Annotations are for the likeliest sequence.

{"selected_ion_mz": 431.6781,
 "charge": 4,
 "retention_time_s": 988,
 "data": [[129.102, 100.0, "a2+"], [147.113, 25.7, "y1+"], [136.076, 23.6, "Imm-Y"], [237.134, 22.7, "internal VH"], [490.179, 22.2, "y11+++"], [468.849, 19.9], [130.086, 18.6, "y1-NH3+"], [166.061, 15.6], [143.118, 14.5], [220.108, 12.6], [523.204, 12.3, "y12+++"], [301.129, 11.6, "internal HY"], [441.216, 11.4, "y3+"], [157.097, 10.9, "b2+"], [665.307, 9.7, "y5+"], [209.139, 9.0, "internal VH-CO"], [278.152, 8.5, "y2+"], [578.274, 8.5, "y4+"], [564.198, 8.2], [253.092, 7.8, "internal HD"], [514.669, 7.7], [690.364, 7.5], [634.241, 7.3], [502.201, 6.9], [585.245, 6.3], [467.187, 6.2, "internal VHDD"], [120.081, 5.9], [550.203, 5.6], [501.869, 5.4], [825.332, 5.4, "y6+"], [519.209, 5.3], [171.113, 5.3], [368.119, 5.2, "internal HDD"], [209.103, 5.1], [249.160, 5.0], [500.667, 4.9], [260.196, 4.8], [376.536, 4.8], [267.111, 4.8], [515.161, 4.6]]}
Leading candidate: GVVHDDM[Oxidation]EC[Carbamidomethyl]SHYMK
P(correct): 99%
Mods: oxidation on M7 and carbamidomethylation on C9 | Calculated monoisotopic mass: 1722.6800 Da | Mass error: +1.9 ppm | Explained intensity: 66% | Bond coverage: 8 of 13 | From protein: Methionine aminopeptidase 2 (METAP2, P50579) | Protein positions: 372-385 | Protein's organism: Homo sapiens | Residues the ladder does not order: G1-V2, H4-E8

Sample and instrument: Sample: Homo sapiens. Sample conditions: strain: LoVo. The peptides come from proteins digested with trypsin. The experiment used HCD for fragmentation.